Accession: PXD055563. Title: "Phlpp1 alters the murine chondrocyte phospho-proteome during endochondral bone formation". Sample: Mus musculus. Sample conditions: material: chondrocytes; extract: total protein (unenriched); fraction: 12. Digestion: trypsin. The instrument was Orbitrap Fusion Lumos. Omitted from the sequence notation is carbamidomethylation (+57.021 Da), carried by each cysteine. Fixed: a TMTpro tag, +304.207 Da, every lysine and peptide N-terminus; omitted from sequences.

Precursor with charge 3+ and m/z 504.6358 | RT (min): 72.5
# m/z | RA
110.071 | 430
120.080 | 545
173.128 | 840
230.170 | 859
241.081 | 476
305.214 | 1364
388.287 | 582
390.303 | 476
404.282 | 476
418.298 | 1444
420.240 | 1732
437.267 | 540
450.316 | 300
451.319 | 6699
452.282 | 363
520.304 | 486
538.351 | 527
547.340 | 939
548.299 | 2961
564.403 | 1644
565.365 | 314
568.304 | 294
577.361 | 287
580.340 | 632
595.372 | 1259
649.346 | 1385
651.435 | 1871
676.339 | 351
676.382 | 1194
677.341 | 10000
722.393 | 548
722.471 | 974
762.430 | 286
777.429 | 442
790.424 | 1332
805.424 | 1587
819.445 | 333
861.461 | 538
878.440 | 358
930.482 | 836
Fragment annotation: 451.319 (y1 +K) | 564.403 (y2 +L) | 651.435 (y3 +S) | 722.471 (y4 +A) | 420.240 (b1 +D) | 548.299 (b2 +Q) | 677.341 (b3 +E) | 790.424 (b4 +L) | 861.461 (b5 +A) | 930.482 (b6-H2O) | 520.304 (a2) | 649.346 (a3) | 762.430 (a4) | 305.214 (whole tag)
Best candidate: DQELASLK - firm, 99%
Modifications: only the fixed ones | Formula: C54[13C]14H116N12[15N]4O21 | Monoisotopic mass: 1510.8852 Da | Matched intensity: 66% | Source protein: Nuclear mitotic apparatus protein 1 (Numa1, E9Q7G0) | Precursor neutral mass: 1510.886 Da | Residues the ladder does not order: none